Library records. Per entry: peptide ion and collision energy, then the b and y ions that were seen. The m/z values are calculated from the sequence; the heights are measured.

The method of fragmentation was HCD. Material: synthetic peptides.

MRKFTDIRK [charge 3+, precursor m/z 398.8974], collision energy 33
147.113	170	y1
208.653	190	y3^2
266.166	90	y4^2
282.160	170	b4^2
288.149	140	b2
303.214	190	y2
316.690	40	y5^2
390.197	50	b6^2
416.244	400	b3
416.298	999	y3
524.790	30	b8^2
531.325	480	y4
532.322	170	y8^2
563.312	70	b4
632.373	250	y5
779.387	170	b6

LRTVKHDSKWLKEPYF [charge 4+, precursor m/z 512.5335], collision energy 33
166.086	999	y1
186.124	10	b3^2
200.139	10	b5^3
270.192	20	b2
329.150	70	y2
355.877	30	b9^3
368.235	40	b6^2
371.240	30	b3
417.903	60	b10^3
425.748	210	b7^2
455.598	20	b11^3
469.264	60	b8^2
470.309	70	b4
498.296	100	b12^3
533.312	180	b9^2
541.311	130	b13^3
573.662	270	b14^3
598.404	180	b5
599.319	60	y9^2
626.352	90	b10^2
628.016	210	b15^3
682.893	100	b11^2
735.462	20	b6
746.941	50	b12^2
796.424	20	y6
811.462	90	b13^2
850.489	50	b7

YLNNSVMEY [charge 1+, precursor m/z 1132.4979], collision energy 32
277.155	999	b2
311.124	180	y2
391.198	909	b3
442.164	180	y3
505.241	480	b4
592.273	759	b5
691.341	270	b6
742.308	60	y6